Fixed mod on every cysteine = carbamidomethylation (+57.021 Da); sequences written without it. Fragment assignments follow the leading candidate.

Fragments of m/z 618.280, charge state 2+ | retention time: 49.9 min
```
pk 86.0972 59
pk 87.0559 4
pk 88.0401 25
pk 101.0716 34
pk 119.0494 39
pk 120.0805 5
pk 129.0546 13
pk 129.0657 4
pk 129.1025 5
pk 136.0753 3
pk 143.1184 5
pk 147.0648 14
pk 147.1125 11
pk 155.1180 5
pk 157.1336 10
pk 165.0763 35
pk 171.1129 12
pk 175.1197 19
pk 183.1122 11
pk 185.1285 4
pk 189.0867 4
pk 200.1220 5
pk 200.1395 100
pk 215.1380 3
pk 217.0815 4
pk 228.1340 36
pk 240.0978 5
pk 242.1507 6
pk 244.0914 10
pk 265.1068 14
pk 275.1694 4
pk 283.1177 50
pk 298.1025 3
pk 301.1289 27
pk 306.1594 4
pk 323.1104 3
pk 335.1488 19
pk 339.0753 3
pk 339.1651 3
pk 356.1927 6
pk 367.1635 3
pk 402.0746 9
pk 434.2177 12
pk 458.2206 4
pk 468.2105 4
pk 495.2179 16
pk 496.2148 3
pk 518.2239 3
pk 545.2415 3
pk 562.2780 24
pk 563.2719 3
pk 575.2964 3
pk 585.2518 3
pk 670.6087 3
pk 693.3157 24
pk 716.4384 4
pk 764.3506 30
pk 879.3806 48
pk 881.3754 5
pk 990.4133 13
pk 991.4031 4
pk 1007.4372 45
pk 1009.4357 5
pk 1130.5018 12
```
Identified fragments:
- 175.1197: y1 +R
- 335.1488: y2 +C
- 434.2177: y3 +V
- 562.2780: y4 +Q
- 693.3157: y5 +M
- 764.3506: y6 +A
- 879.3806: y7 +D
- 1007.4372: y8 +Q
- 228.1340: b2 +NL
- 356.1927: b3 +Q
- 990.4133: y8-NH3
- 495.2179: y8-H2O++
- 339.1651: b3-NH3
- 87.0559: a1
- 200.1395: a2
- 242.1507: LQ internal
- 244.0914: QD internal
- 86.0972: L/I immonium
- 88.0401: D immonium
- 101.0716: Q immonium
Ranking:
- NLQDAMQVCR selected as M+1 (confidence 90%)
Modifications: only the fixed ones; Calculated mass: 1233.5594 Da; Intensity explained: 59%; Cleavages seen: 8 of 9; Precursor neutral mass: 1234.545 Da (M+1 peak); Order taken from the database: N1-L2

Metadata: The biological material was derived from Homo sapiens. Conditions of this sample: material: erythroid cells differentiated from umbilical cord blood; fraction: SCX fraction 4; method: label-free, Q Exactive. Digestion: trypsin. The technique used to fragment the peptides was HCD.